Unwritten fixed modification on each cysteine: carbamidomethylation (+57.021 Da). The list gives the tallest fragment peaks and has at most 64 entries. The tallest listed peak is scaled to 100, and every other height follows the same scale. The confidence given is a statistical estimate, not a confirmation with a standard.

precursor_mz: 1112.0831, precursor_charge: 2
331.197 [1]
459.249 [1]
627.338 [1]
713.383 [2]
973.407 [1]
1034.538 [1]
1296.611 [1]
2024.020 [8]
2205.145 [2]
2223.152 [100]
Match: AKPVDTTLESFVFEISGAPSK (confidence 0.90)
Bonds covered: 5 of 20
Precursor neutral mass: 2222.152 Da
Order taken from the database: A1-K2, P3-T7, L8-F11, V12-S16, G17-A18, P19-K21
Fragment matches:
331.197  y3
459.249  y5
1034.538  y10
2024.020  y19
713.383  b7
2223.152  prec

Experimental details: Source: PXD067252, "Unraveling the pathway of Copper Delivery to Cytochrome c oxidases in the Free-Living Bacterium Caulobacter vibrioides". organism=Caulobacter vibrioides NA1000. For digestion, trypsin was used. Recorded on timsTOF Pro.